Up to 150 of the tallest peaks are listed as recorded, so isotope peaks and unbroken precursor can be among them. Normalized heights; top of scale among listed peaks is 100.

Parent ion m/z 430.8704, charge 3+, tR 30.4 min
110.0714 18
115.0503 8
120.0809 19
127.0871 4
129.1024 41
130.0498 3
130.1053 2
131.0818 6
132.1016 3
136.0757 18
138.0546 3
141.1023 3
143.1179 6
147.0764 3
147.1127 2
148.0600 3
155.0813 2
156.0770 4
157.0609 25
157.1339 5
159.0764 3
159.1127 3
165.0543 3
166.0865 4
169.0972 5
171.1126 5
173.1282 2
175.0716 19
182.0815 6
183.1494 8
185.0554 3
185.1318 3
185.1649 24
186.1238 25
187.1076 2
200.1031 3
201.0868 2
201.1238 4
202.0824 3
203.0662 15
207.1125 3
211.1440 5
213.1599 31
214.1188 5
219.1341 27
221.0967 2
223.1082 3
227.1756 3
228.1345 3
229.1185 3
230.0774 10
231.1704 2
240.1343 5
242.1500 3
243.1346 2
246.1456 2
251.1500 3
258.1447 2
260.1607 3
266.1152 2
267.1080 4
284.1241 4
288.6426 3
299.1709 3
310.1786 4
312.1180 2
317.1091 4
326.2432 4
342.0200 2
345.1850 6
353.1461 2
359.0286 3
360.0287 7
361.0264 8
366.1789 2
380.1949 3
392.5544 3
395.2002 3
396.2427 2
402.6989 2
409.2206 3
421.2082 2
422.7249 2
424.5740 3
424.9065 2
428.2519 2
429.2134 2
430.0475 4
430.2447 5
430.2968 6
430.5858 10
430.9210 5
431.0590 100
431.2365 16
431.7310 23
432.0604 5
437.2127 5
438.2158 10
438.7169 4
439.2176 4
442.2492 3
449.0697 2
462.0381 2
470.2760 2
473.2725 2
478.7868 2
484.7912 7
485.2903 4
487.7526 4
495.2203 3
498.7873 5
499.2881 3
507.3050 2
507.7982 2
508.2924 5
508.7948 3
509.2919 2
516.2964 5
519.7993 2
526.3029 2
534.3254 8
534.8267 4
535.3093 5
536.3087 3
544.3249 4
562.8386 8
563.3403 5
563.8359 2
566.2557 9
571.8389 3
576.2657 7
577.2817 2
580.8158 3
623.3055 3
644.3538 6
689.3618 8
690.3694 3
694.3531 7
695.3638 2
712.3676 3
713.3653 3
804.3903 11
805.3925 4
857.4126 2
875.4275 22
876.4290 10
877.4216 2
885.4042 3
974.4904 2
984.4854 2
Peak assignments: 182.0815 -> y1 +Y | 310.1786 -> y2 +K | 288.6426 -> y4++ +HE | 689.3618 -> y5 +L | 345.1850 -> y5++ | 804.3903 -> y6 +D | 402.6989 -> y6++ | 875.4275 -> y7 +A | 438.2158 -> y7++ | 974.4904 -> y8 +V | 487.7526 -> y8++ | 203.0662 -> b2 +SD | 317.1091 -> b3 +N | 147.0764 -> y2-NH3++ | 421.2082 -> y3-H2O | 857.4126 -> y7-H2O | 429.2134 -> y7-H2O++ | 185.0554 -> b2-H2O | 175.0716 -> a2 | 366.1789 -> int DLH | 380.1949 -> int LHE | 437.2127 -> int ADLH | 495.2203 -> int DLHE | 508.2924 -> int LHEK | 110.0714 -> imm. H | 136.0757 -> imm. Y | 438.7169 -> y7++ M+1 | 439.2176 -> y7++ M+2 | 509.2919 -> int LHEK M+1 | 690.3694 -> y5 M+1 | 805.3925 -> y6 M+1 | 876.4290 -> y7 M+1
Ranked matches: {"SDNVADLHEKY": 0.99}
Formula: C55H83N15O21 | Theoretical neutral mass: 1289.5888 Da | Error: +0.4 ppm | Matched intensity: 22% | Bonds covered: 8 of 10 | Source protein: Proteasome subunit beta type-5 (PSMB5, P28074) | Protein's organism: Homo sapiens | Neutral mass: 1289.589 Da

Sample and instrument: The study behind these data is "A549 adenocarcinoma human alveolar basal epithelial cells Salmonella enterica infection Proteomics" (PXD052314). The study covers Escherichia coli and Homo sapiens. The study asks whether proteasome-derived peptides act as antimicrobial defense peptides and how proteasome composition changes during bacterial infection. A549 lung epithelial cells were infected with Salmonella enterica for 1 or 4 hours in triplicate and analysed by whole-cell shotgun proteomics, peptidomics of proteasome-derived peptides (MAPP) and proteasome pull-down proteomics. The sample: strain: A549; material: cells. The peptides went into the measurement without being digested by a protease. Acquisition: HCD on Orbitrap Exploris 480.